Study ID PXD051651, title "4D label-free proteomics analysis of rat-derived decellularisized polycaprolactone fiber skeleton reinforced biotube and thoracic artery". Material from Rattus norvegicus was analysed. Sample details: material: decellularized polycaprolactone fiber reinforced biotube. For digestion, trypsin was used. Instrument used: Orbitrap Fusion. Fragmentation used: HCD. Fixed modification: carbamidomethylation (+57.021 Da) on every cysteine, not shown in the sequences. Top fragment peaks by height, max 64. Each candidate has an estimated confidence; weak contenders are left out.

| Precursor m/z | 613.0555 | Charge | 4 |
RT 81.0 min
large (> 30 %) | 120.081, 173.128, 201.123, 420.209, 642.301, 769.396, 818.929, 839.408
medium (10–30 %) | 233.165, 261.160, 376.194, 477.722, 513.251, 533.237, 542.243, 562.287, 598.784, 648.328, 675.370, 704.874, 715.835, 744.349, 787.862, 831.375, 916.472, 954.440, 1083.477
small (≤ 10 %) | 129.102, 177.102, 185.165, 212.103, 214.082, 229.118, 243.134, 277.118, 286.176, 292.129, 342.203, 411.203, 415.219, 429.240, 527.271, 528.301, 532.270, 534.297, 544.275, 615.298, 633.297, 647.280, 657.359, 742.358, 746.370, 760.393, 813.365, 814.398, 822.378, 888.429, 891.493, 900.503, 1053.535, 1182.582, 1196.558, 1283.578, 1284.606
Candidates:
  LFETALLSSGFSLEDPQTHSNR (firm)
PTMs: none
Monoisotopic mass: 2448.1921 Da
Backbone bonds with an ion: 15 of 21
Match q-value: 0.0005
Precursor neutral mass: 2448.193 Da
Peptide ends: one end was not made by the enzyme
Peak assignments: 120.081: Imm-F, 173.128: internal-LS-28, 201.123: internal-LS, 233.165: a2, 243.134: internal-LE, 261.160: b2, 277.118: internal-FE, 286.176: internal-TAL, 292.129: internal-SGF, 376.194: y3, 411.203: y7-18(2+), 415.219: internal-ETAL, 420.209: y7(2+), 477.722: y8(2+), 513.251: y4, 533.237: y9-18(2+), 542.243: y9(2+), 544.275: b5-18, 562.287: b5, 598.784: y10(2+), 633.297: y11-18(2+), 642.301: y11(2+), 657.359: b6-18, 675.370: b6, 715.835: y12(2+), 742.358: y6, 744.349: y13(2+), 787.862: y14(2+), 822.378: y7-17, 831.375: y15(2+), 839.408: y7, 954.440: y8, 1083.477: y9, 1196.558: y10